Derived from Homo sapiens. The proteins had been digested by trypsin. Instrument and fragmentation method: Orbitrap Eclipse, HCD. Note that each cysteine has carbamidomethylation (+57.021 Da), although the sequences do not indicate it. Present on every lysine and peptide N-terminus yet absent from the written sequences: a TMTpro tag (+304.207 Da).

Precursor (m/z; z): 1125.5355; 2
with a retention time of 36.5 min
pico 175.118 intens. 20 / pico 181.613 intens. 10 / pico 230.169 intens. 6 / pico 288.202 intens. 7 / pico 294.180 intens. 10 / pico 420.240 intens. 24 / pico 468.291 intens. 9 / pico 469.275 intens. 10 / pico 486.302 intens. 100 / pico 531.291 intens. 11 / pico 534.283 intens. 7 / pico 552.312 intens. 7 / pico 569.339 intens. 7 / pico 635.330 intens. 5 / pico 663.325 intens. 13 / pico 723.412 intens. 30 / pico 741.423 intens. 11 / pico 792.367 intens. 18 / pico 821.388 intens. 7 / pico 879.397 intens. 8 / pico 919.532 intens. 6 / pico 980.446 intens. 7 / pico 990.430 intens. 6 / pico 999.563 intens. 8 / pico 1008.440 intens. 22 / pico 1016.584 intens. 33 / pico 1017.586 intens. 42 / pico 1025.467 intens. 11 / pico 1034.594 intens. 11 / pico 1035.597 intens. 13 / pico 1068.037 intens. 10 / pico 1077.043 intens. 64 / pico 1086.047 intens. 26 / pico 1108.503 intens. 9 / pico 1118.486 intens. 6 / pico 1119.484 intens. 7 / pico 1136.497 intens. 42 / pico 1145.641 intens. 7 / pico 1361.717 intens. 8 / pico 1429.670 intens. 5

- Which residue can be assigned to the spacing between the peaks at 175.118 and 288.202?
  Between the peaks lies a gap of 113.084, matching leucine or isoleucine (L/I), for which the residue mass is 113.084.

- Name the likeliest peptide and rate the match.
  DNEESEQPPVPGT(+79.97)PTLR
P(correct): 99%

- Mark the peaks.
  175.12 y1 | 288.20 y2 | 294.18 internal-PPV | 420.24 b1 | 468.29 y4-H2O | 469.28 y4-NH3 | 486.30 y4 | 534.28 b2 | 569.34 y5-H3PO4 | 635.33 a3 | 663.33 b3 | 723.41 y7-H3PO4 | 792.37 b4 | 821.39 y7 | 879.40 b5 | 919.53 y9-H3PO4 | 980.45 a6 | 990.43 b6-H2O | 1008.44 b6 | 1016.58 y10-H3PO4 | 1017.59 y10-H3PO4 isotope | 1108.50 a7 | 1118.49 b7-H2O | 1119.48 b7-H2O isotope | 1136.50 b7 | 1429.67 b10

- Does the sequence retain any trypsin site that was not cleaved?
  No missed sites.

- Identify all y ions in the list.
  y1, y2, y4 and y7.